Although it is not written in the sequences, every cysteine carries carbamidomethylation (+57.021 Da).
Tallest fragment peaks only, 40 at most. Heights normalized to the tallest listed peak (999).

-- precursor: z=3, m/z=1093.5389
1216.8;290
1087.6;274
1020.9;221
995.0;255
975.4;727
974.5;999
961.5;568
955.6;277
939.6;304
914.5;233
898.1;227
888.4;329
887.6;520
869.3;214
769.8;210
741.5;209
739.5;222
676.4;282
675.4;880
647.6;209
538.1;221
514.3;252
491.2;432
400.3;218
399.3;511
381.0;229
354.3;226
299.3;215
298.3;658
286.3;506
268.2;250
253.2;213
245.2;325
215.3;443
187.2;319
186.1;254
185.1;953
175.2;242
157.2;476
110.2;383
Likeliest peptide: LALTPM[+15.9949]GTQAHEWFQAHQQISPDLATSQR - 0.90
Calculated mass: 3277.5938 Da
Mass error: +0.3 ppm
Matched intensity: 52%
Neutral mass: 3277.595 Da
Peak assignments:
1216.8;290 <?>
1087.6;274 <y10>
1020.9;221 <?>
995.0;255 <?>
975.4;727 <y9 isotope>
974.5;999 <y9>
961.5;568 <?>
955.6;277 <?>
939.6;304 <?>
914.5;233 <?>
898.1;227 <?>
888.4;329 <y8 isotope>
887.6;520 <y8>
869.3;214 <?>
769.8;210 <?>
741.5;209 <?>
739.5;222 <?>
676.4;282 <y6 isotope>
675.4;880 <y6>
647.6;209 <?>
538.1;221 <?>
514.3;252 <?>
491.2;432 <y4>
400.3;218 <?>
399.3;511 <b4>
381.0;229 <?>
354.3;226 <?>
299.3;215 <?>
298.3;658 <b3>
286.3;506 <?>
268.2;250 <?>
253.2;213 <?>
245.2;325 <?>
215.3;443 <?>
187.2;319 <?>
186.1;254 <?>
185.1;953 <b2>
175.2;242 <y1>
157.2;476 <a2>
110.2;383 <immonium H>

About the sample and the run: Sample: Salmonella phage SPN3US. The sample: material: cells; medium: M9CA medium with glucose. Protein digestion was performed with trypsin. Run on Orbitrap Fusion Lumos. Fragment tolerance: 0.5 m/z.